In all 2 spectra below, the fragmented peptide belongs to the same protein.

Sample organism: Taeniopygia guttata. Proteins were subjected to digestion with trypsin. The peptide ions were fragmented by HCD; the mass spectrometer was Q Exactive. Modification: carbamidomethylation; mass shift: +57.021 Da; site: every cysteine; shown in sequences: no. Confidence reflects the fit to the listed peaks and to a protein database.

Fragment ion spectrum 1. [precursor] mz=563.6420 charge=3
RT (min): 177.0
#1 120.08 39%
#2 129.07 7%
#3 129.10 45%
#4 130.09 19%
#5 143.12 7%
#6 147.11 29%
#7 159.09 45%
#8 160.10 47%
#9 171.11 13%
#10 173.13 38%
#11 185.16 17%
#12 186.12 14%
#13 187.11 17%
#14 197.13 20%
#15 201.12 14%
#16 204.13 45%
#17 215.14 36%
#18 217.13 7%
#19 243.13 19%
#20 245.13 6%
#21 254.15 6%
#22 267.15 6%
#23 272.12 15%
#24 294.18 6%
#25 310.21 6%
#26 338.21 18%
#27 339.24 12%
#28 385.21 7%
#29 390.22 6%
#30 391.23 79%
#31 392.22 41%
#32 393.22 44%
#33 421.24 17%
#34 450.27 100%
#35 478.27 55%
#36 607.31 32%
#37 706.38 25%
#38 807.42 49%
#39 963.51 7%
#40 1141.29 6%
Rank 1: EILVGDVGVTVTDPFK
Certainty: 99%
Peak identities: y3 = 391.23 | y7 = 807.42 | y1-H2O = 129.10 | immonium F = 120.08 | a2 = 215.14 | y5 = 607.31 | y1 = 147.11 | y6 = 706.38 | y1-NH3 = 130.09 | b2 = 243.13 | b3-H2O = 338.21 | int(VGD) = 272.12 | y9 = 963.51 | int(LVGD) = 385.21 | y2 = 294.18

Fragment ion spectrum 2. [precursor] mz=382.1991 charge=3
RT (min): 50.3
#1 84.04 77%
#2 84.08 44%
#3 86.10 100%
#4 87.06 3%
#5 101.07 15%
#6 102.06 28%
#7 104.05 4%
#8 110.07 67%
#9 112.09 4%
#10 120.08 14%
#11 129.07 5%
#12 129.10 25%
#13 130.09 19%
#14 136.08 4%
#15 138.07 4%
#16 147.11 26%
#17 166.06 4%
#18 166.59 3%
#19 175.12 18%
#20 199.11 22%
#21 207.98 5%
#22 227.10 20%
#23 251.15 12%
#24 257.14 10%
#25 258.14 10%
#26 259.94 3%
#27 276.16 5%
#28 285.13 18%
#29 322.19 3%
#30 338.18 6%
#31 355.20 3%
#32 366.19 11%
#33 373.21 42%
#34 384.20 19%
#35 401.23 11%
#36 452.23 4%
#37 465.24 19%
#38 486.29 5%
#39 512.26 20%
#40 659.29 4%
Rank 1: HFVQM[Oxidation]LPEK
Certainty: 99%
Peak identities: immonium L/I = 86.10 | immonium E-H2O = 84.04 | immonium H = 110.07 | immonium K-NH3 = 84.08 | y3 = 373.21 | immonium E = 102.06 | y1 = 147.11 | y1-H2O = 129.10 | int(PE-CO) = 199.11 | b4 = 512.26 | int(PE) = 227.10 | b3 = 384.20 | y1-NH3 = 130.09 | b2 = 285.13 | immonium Q = 101.07 | immonium F = 120.08 | b3-H2O = 366.19 | y2-H2O = 258.14 | a2 = 257.14 | y4 = 486.29 | y2 = 276.16 | b5 = 659.29 | immonium M = 104.05 | y3-H2O = 355.20

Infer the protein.
Destrin, actin depolymerizing factor (DSTN, B5G1W5).

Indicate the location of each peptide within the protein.
EILVGDVGVTVTDPFK (54-69), HFVQMLPEK (70-78).

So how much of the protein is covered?
Of 165 residues, they cover 25 (15%).